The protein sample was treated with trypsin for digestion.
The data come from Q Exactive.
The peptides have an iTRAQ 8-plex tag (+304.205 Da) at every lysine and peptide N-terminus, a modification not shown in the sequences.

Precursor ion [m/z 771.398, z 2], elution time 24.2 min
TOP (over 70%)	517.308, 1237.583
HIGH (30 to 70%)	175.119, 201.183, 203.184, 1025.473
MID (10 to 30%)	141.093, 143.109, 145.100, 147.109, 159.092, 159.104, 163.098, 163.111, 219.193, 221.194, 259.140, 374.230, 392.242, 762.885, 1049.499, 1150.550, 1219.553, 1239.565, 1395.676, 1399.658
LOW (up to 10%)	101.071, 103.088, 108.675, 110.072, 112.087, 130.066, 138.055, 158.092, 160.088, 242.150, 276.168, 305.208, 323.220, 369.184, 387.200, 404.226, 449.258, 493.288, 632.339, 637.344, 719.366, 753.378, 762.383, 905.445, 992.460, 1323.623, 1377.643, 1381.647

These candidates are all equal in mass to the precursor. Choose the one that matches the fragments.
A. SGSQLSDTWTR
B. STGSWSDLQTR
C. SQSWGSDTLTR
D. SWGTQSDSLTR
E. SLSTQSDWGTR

Which one? B, STGSWSDLQTR. Matched b and y ions per candidate: 5 for A, 14 for B, 4 for C, 4 for D and 4 for E.

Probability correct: 0.99
What each peak is:
mz,ion
517.308,y4
175.119,y1
1025.473,b7
1049.499,y9
1150.550,y10
392.242,b1
762.885,prec-NH3 2+
259.140,y2-NH3
159.092,imm(W)
158.092,y1-NH3
762.383,prec-H2O 2+
404.226,y3
905.445,y7
719.366,y6
387.200,y3-NH3
632.339,y5
493.288,b2
276.168,y2
112.087,imm(R-NH3)
992.460,y8
637.344,b4
101.071,imm(Q)